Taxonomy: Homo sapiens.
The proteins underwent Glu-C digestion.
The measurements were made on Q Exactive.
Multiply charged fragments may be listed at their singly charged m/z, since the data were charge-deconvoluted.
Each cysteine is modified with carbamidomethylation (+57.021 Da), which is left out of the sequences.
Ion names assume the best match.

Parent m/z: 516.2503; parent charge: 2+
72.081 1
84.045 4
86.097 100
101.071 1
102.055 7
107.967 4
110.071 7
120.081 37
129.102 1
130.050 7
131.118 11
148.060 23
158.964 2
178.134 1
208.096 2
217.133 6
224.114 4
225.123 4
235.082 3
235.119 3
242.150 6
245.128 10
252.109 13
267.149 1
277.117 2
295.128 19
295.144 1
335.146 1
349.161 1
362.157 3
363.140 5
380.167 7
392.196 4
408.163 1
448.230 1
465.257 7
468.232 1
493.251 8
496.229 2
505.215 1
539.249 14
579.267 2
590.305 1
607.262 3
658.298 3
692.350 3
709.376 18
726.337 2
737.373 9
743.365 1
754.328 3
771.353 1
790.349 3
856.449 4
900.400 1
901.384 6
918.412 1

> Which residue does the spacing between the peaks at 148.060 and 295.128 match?
The two peaks differ by 147.068; this matches phenylalanine (F), residue mass 147.068.

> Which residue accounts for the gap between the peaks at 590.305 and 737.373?
The gap is 147.068, which matches phenylalanine (F), residue mass 147.068.

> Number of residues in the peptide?
Residues: 8.

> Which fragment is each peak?
84.05 (E-H2O immonium) | 86.10 (L/I immonium) | 101.07 (Q immonium) | 102.06 (E immonium) | 110.07 (H immonium) | 120.08 (F immonium) | 130.05 (y1-H2O) | 148.06 (y1) | 217.13 (internal PF-CO) | 224.11 (internal NH-CO) | 225.12 (b2-NH3) | 235.12 (internal HP) | 242.15 (b2) | 245.13 (internal PF) | 252.11 (internal NH) | 267.15 (internal FF-CO) | 277.12 (y2-H2O) | 295.13 (y2) | 295.14 (internal FF) | 349.16 (internal NHP) | 380.17 (internal QNH) | 392.20 (internal PFF) | 465.26 (a4) | 493.25 (b4) | 496.23 (internal NHPF) | 539.25 (y4) | 590.31 (b5) | 658.30 (y5-H2O) | 709.38 (a6) | 737.37 (b6) | 790.35 (y6) | 900.40 (y7-H2O) | 901.38 (y7-NH3) | 918.41 (y7)

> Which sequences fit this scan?
- IQNHPFFE: 0.99

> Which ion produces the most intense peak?
Peak m/z 86.097 -> L/I immonium: the immonium ion of leucine or isoleucine.

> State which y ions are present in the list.
y1, y2, y4, y6 and y7.